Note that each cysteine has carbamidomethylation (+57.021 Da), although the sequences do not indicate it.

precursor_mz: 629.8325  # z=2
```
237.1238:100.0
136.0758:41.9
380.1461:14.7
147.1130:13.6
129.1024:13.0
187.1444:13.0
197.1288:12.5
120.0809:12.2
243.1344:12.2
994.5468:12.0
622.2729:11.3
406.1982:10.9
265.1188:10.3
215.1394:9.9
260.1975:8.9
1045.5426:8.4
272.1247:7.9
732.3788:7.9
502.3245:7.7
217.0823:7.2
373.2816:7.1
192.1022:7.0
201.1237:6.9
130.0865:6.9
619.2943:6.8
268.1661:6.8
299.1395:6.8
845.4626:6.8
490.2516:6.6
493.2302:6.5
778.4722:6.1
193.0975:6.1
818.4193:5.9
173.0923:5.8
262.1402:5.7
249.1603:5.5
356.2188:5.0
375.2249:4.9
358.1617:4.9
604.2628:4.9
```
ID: TYSEYIEILK (99%)
Theoretical neutral mass: 1257.6493 Da; Precursor mass error: +0.9 ppm; Explained intensity: 64%; Cleavages seen: 6 of 9; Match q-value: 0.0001; Protein: DNA mismatch repair protein MutS (mutS, Q8RFK2); Protein's organism: Fusobacterium nucleatum
Assigned peaks:
129.1024 y1-H2O
130.0865 y1-NH3
136.0758 imm Y
147.1130 y1
215.1394 internal IE-CO
217.0823 internal SE
237.1238 a2
243.1344 internal IE
260.1975 y2
265.1188 b2
356.2188 internal IEI
373.2816 y3
380.1461 internal YSE
406.1982 internal EYI
493.2302 internal SEYI
502.3245 y4
778.4722 y6
994.5468 y8

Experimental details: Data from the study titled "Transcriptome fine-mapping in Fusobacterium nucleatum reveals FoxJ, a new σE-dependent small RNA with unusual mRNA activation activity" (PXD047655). The sample was obtained from Fusobacterium nucleatum subsp. nucleatum ATCC 23726. Recorded for this sample: strain: ATCC 23726; material: cells; genome: NZ_CP028109.1. Digestion of the proteins employed trypsin. The spectra come from Orbitrap Fusion, and fragmentation was by HCD.